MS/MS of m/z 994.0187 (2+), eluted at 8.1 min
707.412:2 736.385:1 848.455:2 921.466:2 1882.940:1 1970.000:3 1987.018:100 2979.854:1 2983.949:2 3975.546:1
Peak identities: 707.412 (y6) | 848.455 (b7) | 1987.018 (p)
Assignment: (cam)-GELIQHISSEEPVLHNK [doubtful] / GELIQH(cam)ISSEEPVLHNK [doubtful]
Same sequence; the site is what is uncertain.
Observed mass: 1986.023 Da

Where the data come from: Source species: Mus musculus. Sample conditions: material: sperm; genotype: wild type; extract: urea lysate, trypsin digest. The protease used was trypsin. Mass spectrometer used: timsTOF Pro.